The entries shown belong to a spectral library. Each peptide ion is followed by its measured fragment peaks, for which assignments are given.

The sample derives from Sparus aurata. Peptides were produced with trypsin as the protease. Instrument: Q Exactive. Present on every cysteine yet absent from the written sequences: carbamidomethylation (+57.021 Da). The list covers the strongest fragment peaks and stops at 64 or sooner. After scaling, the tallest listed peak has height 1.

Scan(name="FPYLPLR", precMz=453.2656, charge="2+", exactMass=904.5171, mz=[69.070, 70.065, 72.081, 84.044, 84.081, 86.096, 88.039, 101.071, 102.055, 110.071, 112.086, 120.080, 129.102, 130.086, 134.044, 136.075, 141.101, 143.117, 147.112, 152.070, 156.101, 159.091, 173.091, 175.086, 175.118, 177.101, 178.049, 183.112, 183.148, 187.106, 201.122, 205.096, 207.112, 211.143, 217.132, 228.169, 229.117, 233.127, 245.127, 249.158, 259.142, 261.122, 286.138, 289.192, 304.163, 331.737, 367.244, 368.226, 375.221, 379.729, 385.253, 402.243, 432.258, 474.290, 480.327, 498.337, 515.327, 527.330, 545.341, 572.278, 661.400, 678.377, 727.404, 758.450], intensity=[0.03, 0.50, 0.26, 0.04, 0.15, 0.67, 0.05, 0.03, 0.02, 0.05, 0.02, 0.35, 0.39, 0.04, 0.02, 0.09, 0.05, 0.02, 0.06, 0.02, 0.05, 0.03, 0.02, 0.03, 0.08, 0.04, 0.05, 0.04, 0.03, 0.02, 1.00, 0.07, 0.02, 0.02, 0.06, 0.11, 0.09, 0.10, 0.02, 0.02, 0.02, 0.09, 0.02, 0.02, 0.06, 0.02, 0.02, 0.02, 0.12, 0.12, 0.14, 0.08, 0.02, 0.05, 0.02, 0.11, 0.03, 0.02, 0.10, 0.03, 0.18, 0.08, 0.03, 0.04], ion=["", "imm. P", "", "", "", "imm. L/I", "", "", "", "", "imm. R-NH3", "imm. F", "", "", "", "imm. Y", "", "", "", "", "", "", "", "", "y1", "", "", "", "", "", "", "", "", "", "a2", "", "", "", "b2", "", "", "", "", "", "", "", "y3-H2O", "y3-NH3", "", "y6 2+", "y3", "", "", "", "y4-H2O", "y4", "", "", "", "", "y5", "", "", "y6"])
Chance of being right: 98%

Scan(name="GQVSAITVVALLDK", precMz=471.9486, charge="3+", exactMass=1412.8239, mz=[101.071, 102.055, 104.053, 110.071, 120.080, 129.065, 129.102, 130.065, 130.086, 136.075, 143.117, 147.112, 152.033, 157.133, 159.091, 169.060, 169.096, 171.112, 171.148, 173.127, 175.118, 183.112, 183.148, 185.127, 186.086, 187.107, 199.179, 201.122, 211.143, 226.117, 227.174, 234.143, 240.133, 242.148, 258.143, 262.138, 284.195, 285.153, 338.180, 370.206, 371.227, 375.221, 379.872, 404.247, 405.222, 432.218, 447.251, 475.284, 478.292, 488.305, 538.256, 538.342, 559.341, 586.318, 603.342, 658.409, 716.425, 724.441, 745.442, 746.335, 757.478, 760.357, 829.508, 858.523], intensity=[0.13, 0.17, 0.17, 0.21, 0.33, 0.12, 0.45, 0.10, 0.15, 0.24, 0.15, 0.37, 0.09, 0.31, 0.13, 0.26, 0.10, 0.17, 0.09, 0.26, 0.19, 0.09, 0.23, 0.15, 0.61, 0.08, 1.00, 0.14, 0.07, 0.09, 0.44, 0.14, 0.23, 0.15, 0.09, 0.41, 0.21, 0.10, 0.08, 0.10, 0.08, 0.34, 0.13, 0.08, 0.10, 0.09, 0.08, 0.29, 0.21, 0.25, 0.11, 0.09, 0.52, 0.11, 0.18, 0.59, 0.64, 0.10, 0.16, 0.09, 0.16, 0.09, 0.10, 0.23], ion=["imm. Q", "", "", "", "", "", "y1-H2O", "", "y1-NH3", "", "", "y1", "", "", "", "b2-NH3", "", "", "", "", "", "", "", "", "b2", "", "", "", "", "", "", "", "int(VSA-H2O)", "", "int(VSA)", "y2", "int(VAL)", "b3", "", "", "int(VSAI)", "y3", "", "", "", "", "", "", "", "y4", "", "", "y5", "", "", "y6", "", "", "", "", "y7", "", "", "y8"])
Chance of being right: 99%

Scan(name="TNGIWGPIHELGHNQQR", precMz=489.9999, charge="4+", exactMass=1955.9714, mz=[136.075, 143.117, 147.112, 155.081, 159.091, 169.096, 170.059, 171.075, 172.071, 175.118, 181.060, 183.148, 197.091, 199.070, 199.179, 200.138, 211.143, 214.117, 216.097, 218.149, 227.080, 228.133, 240.133, 244.106, 267.107, 273.118, 282.179, 285.154, 303.176, 323.169, 324.226, 327.201, 331.232, 341.180, 341.671, 373.517, 395.263, 431.234, 437.309, 443.563, 462.570, 482.239, 513.246, 518.921, 534.263, 541.368, 545.276, 551.260, 559.773, 616.314, 654.451, 664.840, 682.333, 693.351, 703.315, 739.354, 767.534, 777.878, 786.390, 852.438, 873.420, 881.576, 981.480, 1118.538], intensity=[0.08, 0.32, 0.09, 0.12, 0.84, 0.10, 0.09, 0.10, 0.16, 0.14, 0.06, 0.23, 0.13, 0.09, 0.07, 0.09, 0.19, 0.65, 0.24, 0.07, 0.06, 0.07, 0.12, 0.06, 0.12, 0.23, 0.14, 0.06, 0.06, 0.19, 0.17, 0.21, 0.13, 0.29, 0.09, 0.10, 0.28, 0.12, 0.06, 0.11, 0.18, 0.08, 0.08, 0.37, 0.07, 1.00, 0.35, 0.06, 0.54, 0.08, 0.45, 0.24, 0.10, 0.51, 0.07, 0.32, 0.41, 0.07, 0.26, 0.32, 0.09, 0.23, 0.29, 0.16], ion=["", "", "", "int(GP)", "imm. W", "", "", "", "int(NG)", "y1", "", "int(PI-CO)", "", "b2-NH3", "", "", "int(PI)", "", "b2", "", "", "", "", "int(WG)", "int(HE)", "b3", "", "int(NGI)", "y2", "", "", "", "", "", "y5 2+", "y9 3+", "", "y3", "", "y11 3+", "y12 3+", "y8-H2O 2+", "", "", "", "", "y4", "y9-NH3 2+", "y9 2+", "y10 2+", "", "y11 2+", "y5", "y12 2+", "", "y6", "", "y13-NH3 2+", "y13 2+", "y7", "", "", "y8", "y9"])
Chance of being right: 99%

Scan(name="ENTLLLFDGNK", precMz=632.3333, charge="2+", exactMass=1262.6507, mz=[100.076, 101.071, 102.055, 104.053, 110.071, 120.080, 129.102, 130.086, 136.075, 145.097, 147.112, 157.097, 157.133, 169.133, 173.092, 181.060, 185.128, 187.143, 197.128, 198.086, 199.071, 199.180, 209.055, 215.138, 216.097, 226.081, 226.118, 227.065, 227.174, 233.164, 244.092, 258.144, 261.155, 263.102, 270.180, 276.154, 281.123, 283.139, 299.134, 309.118, 310.103, 318.176, 327.128, 328.221, 345.139, 394.207, 395.190, 412.217, 413.198, 422.202, 433.202, 435.148, 440.212, 553.297, 580.270, 693.353, 731.883, 783.433, 787.399, 795.912, 806.437, 847.431, 919.521, 1020.568], intensity=[0.12, 0.13, 0.23, 0.38, 0.12, 0.18, 0.59, 0.20, 0.22, 0.17, 0.35, 0.10, 0.12, 0.08, 0.13, 0.09, 0.08, 0.16, 0.08, 0.08, 0.12, 0.13, 0.07, 0.14, 0.15, 0.40, 0.10, 0.08, 0.17, 0.07, 0.36, 0.10, 0.14, 0.07, 0.07, 0.09, 0.18, 0.09, 0.17, 0.33, 0.07, 0.60, 0.88, 0.08, 0.35, 0.33, 0.22, 0.24, 0.07, 0.16, 0.43, 0.08, 0.38, 0.07, 0.76, 1.00, 0.11, 0.09, 0.10, 0.08, 0.90, 0.10, 0.25, 0.17], ion=["", "", "a1", "", "", "imm. F", "y1-H2O", "y1-NH3", "", "", "y1", "", "", "", "", "", "", "int(TL-CO)", "int(TL-H2O)", "", "", "int(LL-CO)", "", "int(TL)", "a2", "b2-H2O", "", "b2-NH3", "int(LL)", "", "b2", "", "y2", "int(FD)", "", "", "", "", "", "", "", "y3", "b3-H2O", "int(TLL)", "b3", "", "", "", "", "", "y4", "", "b4-H2O", "b5-H2O", "y5", "y6", "", "", "", "", "y7", "", "y8", "y9"])
Chance of being right: 99%

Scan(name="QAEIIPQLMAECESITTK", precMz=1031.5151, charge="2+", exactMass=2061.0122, mz=[143.117, 144.333, 147.112, 155.081, 171.112, 175.118, 182.091, 183.075, 197.127, 199.179, 200.102, 201.086, 201.122, 215.138, 226.117, 227.174, 242.148, 243.133, 282.888, 311.133, 312.117, 313.186, 314.170, 329.144, 339.201, 340.258, 349.206, 355.231, 379.194, 396.222, 397.205, 414.232, 424.216, 425.201, 442.022, 442.226, 527.314, 537.302, 555.313, 670.321, 743.413, 754.358, 754.860, 823.416, 824.417, 838.395, 959.394, 959.483, 967.437, 990.458, 1023.002, 1038.466, 1131.607, 1141.497, 1169.510, 1282.594, 1363.623, 1378.703, 1489.708, 1506.749, 1507.705, 1577.787, 1607.684, 1620.792], intensity=[0.05, 0.04, 0.08, 0.05, 0.05, 0.10, 0.07, 0.08, 0.06, 0.08, 0.26, 0.05, 0.04, 0.04, 0.10, 0.15, 0.15, 0.05, 0.05, 0.08, 0.08, 0.04, 0.08, 0.43, 0.10, 0.05, 0.04, 0.05, 0.04, 0.04, 0.12, 0.07, 0.19, 0.07, 0.05, 0.35, 0.04, 0.09, 0.09, 0.04, 0.06, 0.06, 0.06, 0.04, 0.05, 0.06, 0.04, 0.05, 0.06, 0.07, 0.04, 0.10, 0.05, 0.06, 0.11, 0.09, 0.04, 0.13, 0.08, 0.05, 1.00, 0.06, 0.04, 0.11], ion=["", "", "y1", "", "", "", "b2-H2O", "b2-NH3", "int(IT-H2O)", "int(II-CO)", "b2", "int(AE)", "int(SI)", "int(IT)", "int(PQ)", "int(II)", "int(QL)", "int(EI)", "", "b3-H2O", "b3-NH3", "", "int(AEI)", "b3", "int(IPQ)", "", "y3", "", "", "", "", "a4", "b4-H2O", "b4-NH3", "", "b4", "a5", "b5-H2O", "b5", "int(PQLMAE)", "", "y13 2+", "y13 2+ iso1", "", "", "y7", "", "", "y8", "", "prec-NH3 2+", "y9", "", "", "y10", "y11", "", "", "y13-H2O", "", "y13", "", "", "y14"])
Chance of being right: 99%

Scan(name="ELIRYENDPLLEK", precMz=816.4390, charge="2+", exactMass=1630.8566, mz=[120.080, 129.102, 130.086, 130.097, 136.075, 143.117, 144.332, 147.112, 157.096, 169.132, 172.114, 173.127, 175.118, 183.148, 199.179, 201.122, 211.143, 215.138, 217.135, 227.174, 228.133, 229.117, 240.132, 243.132, 244.164, 245.130, 258.143, 262.138, 276.154, 324.227, 327.201, 355.068, 357.175, 358.214, 389.237, 426.164, 453.268, 456.244, 508.243, 512.317, 517.249, 565.774, 581.364, 599.372, 793.466, 807.927, 916.485, 918.475, 961.506, 1015.475, 1031.480, 1033.487, 1076.515, 1142.513, 1158.532, 1159.540, 1175.591, 1215.627, 1243.625, 1304.631, 1305.632, 1328.709, 1356.707, 1485.747], intensity=[0.08, 0.29, 0.15, 0.04, 0.09, 0.05, 0.03, 0.28, 0.08, 0.03, 0.03, 0.03, 0.06, 0.08, 0.05, 0.05, 0.10, 0.05, 0.15, 0.04, 0.16, 0.08, 0.07, 0.07, 0.09, 0.19, 0.17, 0.03, 0.19, 0.03, 0.03, 0.05, 0.04, 0.10, 0.17, 0.04, 0.08, 0.04, 0.04, 0.04, 0.05, 0.14, 0.03, 0.47, 0.06, 0.09, 0.10, 0.06, 0.05, 0.09, 0.04, 1.00, 0.08, 0.05, 0.04, 0.04, 0.04, 0.08, 0.23, 0.04, 0.04, 0.07, 0.10, 0.08], ion=["", "y1-H2O", "y1-NH3", "", "imm. Y", "", "", "y1", "", "", "", "", "", "int(PL-CO)", "int(LI-CO)", "", "int(PL)", "a2", "", "int(LI)", "", "", "", "b2", "", "", "y2-H2O", "", "y2", "int(PLL)", "", "", "", "", "y3", "", "int(PLLE)", "", "b8-H2O 2+", "b4", "b8 2+", "b9 2+", "y5-H2O", "y5", "", "", "", "", "", "b8-H2O", "", "b8", "", "", "", "", "", "a10", "b10", "", "", "a11", "b11", "b12"])
Chance of being right: 99%